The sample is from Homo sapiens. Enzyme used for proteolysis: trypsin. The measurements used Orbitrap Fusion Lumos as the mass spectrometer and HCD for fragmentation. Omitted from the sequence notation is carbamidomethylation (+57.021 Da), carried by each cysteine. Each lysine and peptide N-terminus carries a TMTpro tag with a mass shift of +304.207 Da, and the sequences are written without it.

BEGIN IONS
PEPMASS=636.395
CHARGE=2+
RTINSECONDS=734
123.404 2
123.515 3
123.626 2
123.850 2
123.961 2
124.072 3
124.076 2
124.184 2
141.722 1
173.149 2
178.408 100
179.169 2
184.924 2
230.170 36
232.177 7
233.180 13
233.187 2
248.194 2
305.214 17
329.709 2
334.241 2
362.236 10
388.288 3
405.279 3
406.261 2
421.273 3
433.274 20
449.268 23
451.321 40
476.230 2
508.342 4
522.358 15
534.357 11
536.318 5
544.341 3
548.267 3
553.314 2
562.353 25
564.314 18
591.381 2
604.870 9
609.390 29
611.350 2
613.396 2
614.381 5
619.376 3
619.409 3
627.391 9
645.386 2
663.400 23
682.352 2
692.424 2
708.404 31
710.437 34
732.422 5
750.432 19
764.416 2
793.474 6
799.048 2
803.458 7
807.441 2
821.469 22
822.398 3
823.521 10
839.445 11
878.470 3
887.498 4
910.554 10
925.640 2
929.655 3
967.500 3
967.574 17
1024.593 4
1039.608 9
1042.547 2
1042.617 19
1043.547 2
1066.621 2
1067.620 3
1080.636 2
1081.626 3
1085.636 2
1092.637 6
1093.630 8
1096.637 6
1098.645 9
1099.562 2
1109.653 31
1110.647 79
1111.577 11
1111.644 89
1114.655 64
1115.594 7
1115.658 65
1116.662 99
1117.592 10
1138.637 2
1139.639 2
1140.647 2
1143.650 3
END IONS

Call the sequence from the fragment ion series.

Since the precursor at m/z 636.395 has charge 2+, its neutral mass is 1270.775 Da.

y ladder, starting at 19.018 for water plus a proton, read from the C-terminus:
y1 451.321: +432.303 = K(+304.21)
y2 522.358: +71.037 = A
y3 609.390: +87.032 = S
y4 710.437: +101.047 = T
y5 823.521: +113.084 = L/I
y6 910.554: +87.033 = S
Interval from the last y ion to the full peptide (MH+): 361.23 = G with the terminal +304.21

We read the b series from the N-terminus, starting from a proton (1.007):
b1 362.236: +361.229 = G with the terminal +304.21
b2 449.268: +87.032 = S
b3 562.353: +113.085 = L/I
b4 663.400: +101.047 = T
b5 750.432: +87.032 = S
b6 821.469: +71.037 = A
MH+ less water exceeds the last b ion by 432.30, corresponding to K(+304.21)

GSITSAK matches; calculated mass 1270.774 Da. Note that the steps do not separate L from I.

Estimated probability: 0.99
Peak labels:
451.321 → y1
710.437 → y4
609.390 → y3
562.353 → b3
449.268 → b2
663.400 → b4
821.469 → b6
750.432 → b5
305.214 → tag ion
522.358 → y2
534.357 → a3
910.554 → y6
362.236 → b1
823.521 → y5
627.391 → p-H2O 2+
803.458 → b6-H2O
793.474 → a6
732.422 → b5-H2O
421.273 → a2
544.341 → b3-H2O
645.386 → b4-H2O
334.241 → a1
591.381 → y3-H2O
692.424 → y4-H2O